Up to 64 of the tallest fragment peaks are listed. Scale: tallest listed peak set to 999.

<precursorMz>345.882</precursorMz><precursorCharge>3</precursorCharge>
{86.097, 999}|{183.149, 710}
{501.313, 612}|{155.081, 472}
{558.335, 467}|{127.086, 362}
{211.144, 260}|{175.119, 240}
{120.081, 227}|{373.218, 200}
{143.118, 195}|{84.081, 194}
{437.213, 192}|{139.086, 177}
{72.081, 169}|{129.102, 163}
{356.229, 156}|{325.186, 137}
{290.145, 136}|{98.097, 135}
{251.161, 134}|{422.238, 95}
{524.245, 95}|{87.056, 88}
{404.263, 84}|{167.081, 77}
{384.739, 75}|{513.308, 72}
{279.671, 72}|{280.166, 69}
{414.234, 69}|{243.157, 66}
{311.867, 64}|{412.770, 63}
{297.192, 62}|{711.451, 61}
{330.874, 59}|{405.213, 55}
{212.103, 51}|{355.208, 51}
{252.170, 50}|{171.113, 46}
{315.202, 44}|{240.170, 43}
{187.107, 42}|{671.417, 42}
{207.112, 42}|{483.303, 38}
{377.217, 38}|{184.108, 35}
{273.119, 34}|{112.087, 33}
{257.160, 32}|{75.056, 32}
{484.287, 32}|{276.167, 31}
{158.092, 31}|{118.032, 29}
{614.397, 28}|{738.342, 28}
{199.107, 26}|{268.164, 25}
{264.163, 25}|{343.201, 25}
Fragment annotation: y3 +TRK 404.263, y4 +P 501.313, y4(2+) 251.161, y5 +L 614.397, y6 +P 711.451, y6(2+) 356.229, y7(2+) +I 412.770, b2 +(+57.02)-GP 212.103, b3 +I 325.186, b4 +P 422.238, y1-H2O 129.102, y4-H2O 483.303, y4-NH3 484.287, a1 87.056, a2 184.108, a3 297.192, int. PTR 355.208, imm. K-NH3 84.081, imm. L/I 86.097, imm. R-NH3 112.087
Sequences that fit:
1. (+57.02)-GPIPLPTRK (70%)
2. something unlisted (30%)
Measured neutral mass: 1034.624 Da

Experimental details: Protein cleavage by trypsin. Fragmentation by HCD.